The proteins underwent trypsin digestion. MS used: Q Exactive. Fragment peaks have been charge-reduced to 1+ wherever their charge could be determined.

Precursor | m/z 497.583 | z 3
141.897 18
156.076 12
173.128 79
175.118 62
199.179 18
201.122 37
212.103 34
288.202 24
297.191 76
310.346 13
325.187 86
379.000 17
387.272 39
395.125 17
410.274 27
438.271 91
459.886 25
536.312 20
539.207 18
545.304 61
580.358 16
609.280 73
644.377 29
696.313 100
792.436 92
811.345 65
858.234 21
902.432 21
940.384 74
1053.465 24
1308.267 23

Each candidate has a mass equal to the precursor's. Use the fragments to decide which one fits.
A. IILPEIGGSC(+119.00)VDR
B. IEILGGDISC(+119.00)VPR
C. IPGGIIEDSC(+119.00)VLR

The answer is IPGGIIEDSC(+119.00)VLR, option C. Tally of matched b and y ions: 1 for A, 1 for B and 10 for C.

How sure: probable, 90%
Assignments:
y(1): 175.118
y(2): 288.202
y(3): 387.272
y(4): 609.280
y(5): 696.313
y(6): 811.345
y(7): 940.384
y(8): 1053.465
y(12)+++: 459.886
b(4): 325.187
b(5): 438.271
a(4): 297.191
a(5): 410.274
PGG internal: 212.103